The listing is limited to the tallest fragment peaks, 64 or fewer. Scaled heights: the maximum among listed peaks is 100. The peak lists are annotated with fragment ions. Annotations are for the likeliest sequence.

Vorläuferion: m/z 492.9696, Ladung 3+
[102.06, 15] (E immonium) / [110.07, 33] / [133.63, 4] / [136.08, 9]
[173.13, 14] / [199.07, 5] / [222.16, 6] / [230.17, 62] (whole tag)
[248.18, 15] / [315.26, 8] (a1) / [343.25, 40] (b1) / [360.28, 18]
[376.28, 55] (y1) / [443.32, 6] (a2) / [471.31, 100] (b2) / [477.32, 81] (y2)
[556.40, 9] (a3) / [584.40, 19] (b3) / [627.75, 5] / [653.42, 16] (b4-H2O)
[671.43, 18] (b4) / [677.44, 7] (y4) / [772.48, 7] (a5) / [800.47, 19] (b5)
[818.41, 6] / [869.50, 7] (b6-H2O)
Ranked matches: {"(+229.16)-LQLSESLTK(+229.16)": 0.99}
Molecular formula: C60[13C]8H119N13[15N]2O20
Calculated monoisotopic mass: 1475.8965 Da
Error: -6.4 ppm
Explained intensity: 80%
Bonds covered: 7 of 8
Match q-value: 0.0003
Protein: Apolipoprotein A-Ia (apoa1a, O42363)
Neutral mass: 1475.887 Da

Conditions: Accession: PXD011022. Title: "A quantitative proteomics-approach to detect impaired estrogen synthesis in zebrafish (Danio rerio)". Species of origin: Danio rerio. Experimental condition: material: liver; time: 21 days exposure. Proteolysis: trypsin. The experiment used Q Exactive as its mass spectrometer.